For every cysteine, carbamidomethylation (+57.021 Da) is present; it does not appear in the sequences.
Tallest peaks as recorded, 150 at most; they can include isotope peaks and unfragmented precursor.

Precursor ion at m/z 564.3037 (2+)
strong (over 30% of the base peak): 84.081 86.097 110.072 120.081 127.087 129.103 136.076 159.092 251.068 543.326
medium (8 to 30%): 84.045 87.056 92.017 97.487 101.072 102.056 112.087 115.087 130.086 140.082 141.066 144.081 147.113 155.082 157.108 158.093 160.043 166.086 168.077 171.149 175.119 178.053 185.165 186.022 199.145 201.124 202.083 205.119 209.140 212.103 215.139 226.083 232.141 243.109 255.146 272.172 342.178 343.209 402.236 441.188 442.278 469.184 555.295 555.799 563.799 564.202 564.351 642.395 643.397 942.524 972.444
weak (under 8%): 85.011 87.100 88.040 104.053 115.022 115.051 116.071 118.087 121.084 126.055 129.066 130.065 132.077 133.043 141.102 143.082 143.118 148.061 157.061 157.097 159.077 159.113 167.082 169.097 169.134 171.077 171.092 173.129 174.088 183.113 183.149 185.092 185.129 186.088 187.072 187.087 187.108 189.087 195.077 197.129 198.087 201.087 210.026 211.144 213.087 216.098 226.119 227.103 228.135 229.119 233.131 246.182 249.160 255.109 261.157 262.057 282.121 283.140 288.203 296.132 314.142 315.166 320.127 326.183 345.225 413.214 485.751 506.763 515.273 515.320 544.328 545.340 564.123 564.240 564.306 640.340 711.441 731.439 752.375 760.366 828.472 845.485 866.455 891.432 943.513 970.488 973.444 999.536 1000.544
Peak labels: 175.119 = y1 +R, 272.172 = y2 +P, 343.209 = y3 +A, 442.278 = y4 +V, 543.326 = y5 +T, 642.395 = y6 +V, 828.472 = y7 +W, 942.524 = y9 +GG, 999.536 = y10 +G, 186.088 = b2 +QG, 243.109 = b3 +G, 157.108 = y1-H2O, 255.146 = y2-NH3, 326.183 = y3-NH3, 168.077 = b2-H2O, 226.083 = b3-NH3, 282.121 = b4-H2O, 469.184 = b5-NH3, 101.072 = a1, 158.093 = a2, 555.295 = p-H2O++, 564.306 = p++, 84.045 = imm(Q-NH3), 112.087 = imm(R-NH3), 159.092 = imm(W), 544.328 = y5 isotope, 555.799 = p-H2O++ isotope, 643.397 = y6 isotope, 1000.544 = y10 isotope
First choice: QGGGWVTVAPR (99%)
Modified residues: none
Elemental formula: C50H78N16O14
Precursor mass error: +4.0 ppm
Matched intensity: 26%
Bonds covered: 10 of 10
Order not shown by the fragments: none

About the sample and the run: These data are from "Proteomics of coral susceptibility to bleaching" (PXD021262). Digestion: trypsin. Spectra were acquired by HCD fragmentation; the instrument was Q Exactive.